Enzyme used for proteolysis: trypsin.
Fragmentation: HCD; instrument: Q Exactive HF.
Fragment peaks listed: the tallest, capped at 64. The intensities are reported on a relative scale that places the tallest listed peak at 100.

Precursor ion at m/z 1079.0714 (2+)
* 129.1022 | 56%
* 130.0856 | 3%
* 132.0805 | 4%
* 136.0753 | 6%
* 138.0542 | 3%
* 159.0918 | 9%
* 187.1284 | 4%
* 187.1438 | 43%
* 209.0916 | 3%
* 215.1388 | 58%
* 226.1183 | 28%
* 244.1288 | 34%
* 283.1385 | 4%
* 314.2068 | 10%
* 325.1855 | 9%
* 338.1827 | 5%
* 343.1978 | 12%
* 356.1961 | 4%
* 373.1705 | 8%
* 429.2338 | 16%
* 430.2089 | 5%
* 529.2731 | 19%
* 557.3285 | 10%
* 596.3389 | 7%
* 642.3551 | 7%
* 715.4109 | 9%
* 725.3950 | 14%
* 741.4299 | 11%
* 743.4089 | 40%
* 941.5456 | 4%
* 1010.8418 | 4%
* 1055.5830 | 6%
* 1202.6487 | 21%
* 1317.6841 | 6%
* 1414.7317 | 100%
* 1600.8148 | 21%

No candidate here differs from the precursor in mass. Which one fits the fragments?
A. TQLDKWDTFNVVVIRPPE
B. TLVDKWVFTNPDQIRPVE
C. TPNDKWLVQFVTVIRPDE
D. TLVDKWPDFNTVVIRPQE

D, TLVDKWPDFNTVVIRPQE. Match counts for b and y ions: 1 for A, 8 for B, 0 for C and 15 for D.

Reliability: confident
Annotated peaks: 373.17 = y3 | 529.27 = y4 | 642.36 = y5 | 741.43 = y6 | 941.55 = y8 | 1055.58 = y9 | 1202.65 = y10 | 1317.68 = y11 | 1414.73 = y12 | 1600.81 = y13 | 215.14 = b2 | 314.21 = b3 | 429.23 = b4 | 557.33 = b5 | 743.41 = b6 | 725.40 = b6-H2O | 187.14 = a2 | 715.41 = a6 | 226.12 = int(PQ) | 244.13 = int(DK) | 343.20 = int(VDK) | 430.21 = int(DKW) | 159.09 = immonium W